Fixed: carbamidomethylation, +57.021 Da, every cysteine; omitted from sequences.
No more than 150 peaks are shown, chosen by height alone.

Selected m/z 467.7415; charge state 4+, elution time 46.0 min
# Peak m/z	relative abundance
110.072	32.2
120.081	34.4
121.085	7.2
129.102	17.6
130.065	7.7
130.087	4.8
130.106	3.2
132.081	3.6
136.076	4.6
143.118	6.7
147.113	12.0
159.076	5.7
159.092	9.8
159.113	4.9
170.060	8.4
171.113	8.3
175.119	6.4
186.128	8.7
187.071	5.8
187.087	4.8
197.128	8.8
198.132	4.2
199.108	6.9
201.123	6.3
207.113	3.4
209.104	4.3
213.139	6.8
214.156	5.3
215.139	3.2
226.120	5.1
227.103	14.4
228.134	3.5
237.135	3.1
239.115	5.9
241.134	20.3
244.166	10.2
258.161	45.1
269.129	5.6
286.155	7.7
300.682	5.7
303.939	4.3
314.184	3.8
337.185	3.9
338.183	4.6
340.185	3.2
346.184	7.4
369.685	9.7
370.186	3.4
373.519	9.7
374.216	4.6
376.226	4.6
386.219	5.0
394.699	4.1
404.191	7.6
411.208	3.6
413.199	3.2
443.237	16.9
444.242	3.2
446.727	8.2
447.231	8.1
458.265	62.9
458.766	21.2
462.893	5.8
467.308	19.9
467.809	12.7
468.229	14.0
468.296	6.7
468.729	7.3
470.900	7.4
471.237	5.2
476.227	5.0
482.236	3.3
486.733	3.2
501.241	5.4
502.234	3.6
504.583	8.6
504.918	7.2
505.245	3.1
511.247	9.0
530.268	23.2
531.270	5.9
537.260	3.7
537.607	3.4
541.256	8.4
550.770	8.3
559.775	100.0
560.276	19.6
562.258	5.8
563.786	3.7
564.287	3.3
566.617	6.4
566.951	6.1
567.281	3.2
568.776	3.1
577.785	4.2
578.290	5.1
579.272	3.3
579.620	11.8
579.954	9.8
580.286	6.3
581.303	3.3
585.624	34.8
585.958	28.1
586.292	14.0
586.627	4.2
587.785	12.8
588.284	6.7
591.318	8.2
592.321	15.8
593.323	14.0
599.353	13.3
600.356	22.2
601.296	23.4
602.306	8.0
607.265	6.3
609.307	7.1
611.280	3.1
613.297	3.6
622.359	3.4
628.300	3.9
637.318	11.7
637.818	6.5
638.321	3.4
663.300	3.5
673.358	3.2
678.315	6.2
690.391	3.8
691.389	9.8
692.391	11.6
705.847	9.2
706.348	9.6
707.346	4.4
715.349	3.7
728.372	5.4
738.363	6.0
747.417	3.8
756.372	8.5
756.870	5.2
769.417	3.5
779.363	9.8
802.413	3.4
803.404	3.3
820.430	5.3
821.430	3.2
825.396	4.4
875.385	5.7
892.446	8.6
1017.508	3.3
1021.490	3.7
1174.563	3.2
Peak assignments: immonium H (110.072) | immonium F (120.081) | immonium F isotope (121.085) | a2 (143.118) | b2 (171.113) | y1 (175.119) | int(VTH) (338.183) | y3 (346.184) | y7²⁺ (369.685) | y7²⁺ isotope (370.186) | y8²⁺ (413.199) | y4 (443.237) | y4 isotope (444.242) | b5 (458.265) | y13³⁺ (470.900) | y13³⁺ isotope (471.237) | y9²⁺ (486.733) | y14³⁺ (504.583) | y14³⁺ isotope (504.918) | y5 (530.268) | y5 isotope (531.270) | y10²⁺ (537.260) | y15³⁺ (537.607) | y16³⁺ (566.617) | y16³⁺ isotope (566.951) | y16³⁺ 2nd isotope (567.281) | y11-NH3²⁺ (579.272) | y17³⁺ (585.624) | y17³⁺ isotope (585.958) | y17³⁺ 2nd isotope (586.292) | y17³⁺ 3rd isotope (586.627) | y11²⁺ (587.785) | y11²⁺ isotope (588.284) | y12²⁺ (637.318) | y12²⁺ isotope (637.818) | y12²⁺ 2nd isotope (638.321) | y13²⁺ (705.847) | y13²⁺ isotope (706.348) | y7 (738.363) | y14²⁺ (756.372) | y14²⁺ isotope (756.870) | y8 (825.396) | y11 (1174.563)
Suggested sequence: LGSVTHVTTFSHASPGNR
Match confidence: 0.99
PTMs: none | Precursor mass error: +1.7 ppm | Intensity explained: 34% | Bonds covered: 15 of 17 | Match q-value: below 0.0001 | Protein match: Smoothelin (Smtn, Q921U8) | Taxon: Mus musculus | Observed mass: 1866.937 Da
Looks chimeric with: WVPEITHHCPK [z=3] - y1 (147.113) | y2 (244.166) | b2 (286.155) | y4 (541.256) | y5 (678.315) | y6 (779.363) | y7 (892.446) | y8 (1021.490)

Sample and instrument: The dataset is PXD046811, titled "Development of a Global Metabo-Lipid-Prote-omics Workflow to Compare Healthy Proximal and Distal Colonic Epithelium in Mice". The sample was obtained from Mus musculus. Sample details: genotype: wild type; health: healthy. Proteins were cut into peptides with trypsin. Fragmentation was carried out by HCD, with Q Exactive HF-X as the instrument.